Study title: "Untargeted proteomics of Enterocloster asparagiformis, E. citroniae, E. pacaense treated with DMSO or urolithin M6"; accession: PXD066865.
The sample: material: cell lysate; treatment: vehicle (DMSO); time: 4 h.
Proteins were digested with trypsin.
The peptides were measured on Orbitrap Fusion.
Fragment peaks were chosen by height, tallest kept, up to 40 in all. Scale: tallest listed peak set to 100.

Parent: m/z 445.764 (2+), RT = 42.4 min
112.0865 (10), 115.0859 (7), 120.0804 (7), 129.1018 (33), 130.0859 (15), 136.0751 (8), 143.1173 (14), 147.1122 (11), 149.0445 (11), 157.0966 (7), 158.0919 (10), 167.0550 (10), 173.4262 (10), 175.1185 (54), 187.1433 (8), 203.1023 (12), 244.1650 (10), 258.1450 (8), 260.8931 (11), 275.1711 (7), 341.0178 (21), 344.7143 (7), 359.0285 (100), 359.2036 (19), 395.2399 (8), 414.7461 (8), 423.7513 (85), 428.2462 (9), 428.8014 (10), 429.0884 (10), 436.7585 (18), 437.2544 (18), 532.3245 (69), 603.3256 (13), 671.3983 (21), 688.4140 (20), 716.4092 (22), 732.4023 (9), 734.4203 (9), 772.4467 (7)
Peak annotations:
175.1185: y1 +R
532.3245: y4 +PFL
344.7143: y5++ +R
395.2399: y6++ +T
203.1023: b2 +TT
359.2036: b3 +R
603.3256: b5 +PF
716.4092: b6 +L
158.0919: y1-NH3
671.3983: y5-NH3
772.4467: y6-NH3
688.4140: a6
436.7585: prec-H2O++
437.2544: prec-NH3++
112.0865: imm. R-NH3
120.0804: imm. F
Potential peptides:
1. TTRPFLR [99%]
Formula: C40H67N13O10 | Explained intensity: 42% | Backbone bonds with an ion: 5 of 6 | Order not fixed by the main ion series: P4-F5